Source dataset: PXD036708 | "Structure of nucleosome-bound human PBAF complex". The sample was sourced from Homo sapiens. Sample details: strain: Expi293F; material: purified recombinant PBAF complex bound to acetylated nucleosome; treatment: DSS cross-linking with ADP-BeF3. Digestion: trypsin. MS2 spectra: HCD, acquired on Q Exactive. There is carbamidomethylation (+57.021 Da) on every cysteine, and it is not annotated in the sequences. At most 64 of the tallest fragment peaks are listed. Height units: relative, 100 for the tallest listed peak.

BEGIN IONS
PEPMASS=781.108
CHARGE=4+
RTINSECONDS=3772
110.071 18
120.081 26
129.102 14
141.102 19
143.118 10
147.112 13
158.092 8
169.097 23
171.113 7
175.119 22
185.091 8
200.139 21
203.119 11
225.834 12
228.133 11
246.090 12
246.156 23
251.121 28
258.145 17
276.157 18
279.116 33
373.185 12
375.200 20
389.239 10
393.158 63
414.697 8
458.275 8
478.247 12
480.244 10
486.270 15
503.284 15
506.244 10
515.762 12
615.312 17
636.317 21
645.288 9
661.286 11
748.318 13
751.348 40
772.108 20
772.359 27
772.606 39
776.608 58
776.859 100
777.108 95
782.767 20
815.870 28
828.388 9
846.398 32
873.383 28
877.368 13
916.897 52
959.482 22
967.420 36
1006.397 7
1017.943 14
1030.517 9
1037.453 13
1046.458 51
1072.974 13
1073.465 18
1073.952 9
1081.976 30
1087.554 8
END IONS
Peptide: PAFGLESSGIAGTTSDEPERIEESGNDEAR
Estimated probability: 99%
Alternative assignments: -
Calculated mass: 3120.4120 Da | Intensity explained: 66% | Backbone bonds with an ion: 20 of 29 | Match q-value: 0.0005 | Measured neutral mass: 3120.403 Da
Interpreted peaks:
  776.86 prec-NH3⁴⁺
  777.11 prec-NH3⁴⁺ 13C
  776.61 prec-H2O⁴⁺
  916.90 y16²⁺
  1046.46 y19²⁺
  751.35 y13²⁺
  967.42 y17²⁺
  846.40 b9
  1081.98 y20²⁺
  873.38 y15²⁺
  815.87 y14²⁺
  120.08 immonium F
  169.10 b2
  246.16 y2
  175.12 y1
  959.48 b10
  375.20 y3
  141.10 a2
  1073.47 y20-NH3²⁺
  258.15 internal-SGI
  615.31 b6
  486.27 b5
  1017.94 y18²⁺
  1037.45 y19-H2O²⁺
  877.37 y8
  748.32 y7
  1072.97 y20-H2O²⁺
  373.19 b4
  661.29 y6
  143.12 internal-GL-CO
  828.39 b9-H2O
  1030.52 b11
  645.29 y17³⁺
  458.28 a5
  158.09 y1-NH3
  1087.55 b12
  1006.40 y9
  171.11 internal-GL